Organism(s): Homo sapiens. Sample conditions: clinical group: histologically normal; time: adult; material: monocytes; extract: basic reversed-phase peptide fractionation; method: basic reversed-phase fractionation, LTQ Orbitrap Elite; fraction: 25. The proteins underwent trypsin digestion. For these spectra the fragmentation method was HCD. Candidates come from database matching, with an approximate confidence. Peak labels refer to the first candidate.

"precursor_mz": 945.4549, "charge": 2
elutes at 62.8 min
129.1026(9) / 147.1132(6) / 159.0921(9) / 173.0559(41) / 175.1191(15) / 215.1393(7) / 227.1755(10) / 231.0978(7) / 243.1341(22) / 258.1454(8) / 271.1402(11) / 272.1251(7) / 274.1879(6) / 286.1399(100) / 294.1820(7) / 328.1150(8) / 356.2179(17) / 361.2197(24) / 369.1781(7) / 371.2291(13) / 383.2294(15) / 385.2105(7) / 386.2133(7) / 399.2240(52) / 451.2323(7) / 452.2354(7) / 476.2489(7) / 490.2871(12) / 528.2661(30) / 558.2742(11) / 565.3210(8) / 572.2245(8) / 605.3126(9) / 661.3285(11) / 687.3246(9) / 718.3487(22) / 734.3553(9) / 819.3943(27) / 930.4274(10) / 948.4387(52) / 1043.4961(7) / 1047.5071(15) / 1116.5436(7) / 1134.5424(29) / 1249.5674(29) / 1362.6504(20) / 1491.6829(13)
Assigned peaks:
b1 173.0559
y1 175.1191
int LE-CO 215.1393
int LL 227.1755
int ET 231.0978
int LE 243.1341
a2 258.1454
y2 274.1879
b2 286.1399
int LLE 356.2179
y3 361.2197
a3 371.2291
b3 399.2240
y4 476.2489
b4 528.2661
y6 661.3285
y7 718.3487
y8 819.3943
y9-H2O 930.4274
y9 948.4387
y10 1047.5071
y11 1134.5424
y12 1249.5674
y13 1362.6504
y14 1491.6829
Matches:
1. (carb)-ELLELDSVETGGQDSVR - 0.99
PTMs: carbamylation on the N-terminus
Calculated monoisotopic mass: 1888.9014 Da
Backbone bonds with an ion: 15 of 16
Organism: Homo sapiens
Observed mass: 1888.895 Da
Order not fixed by the main ion series: G12-Q13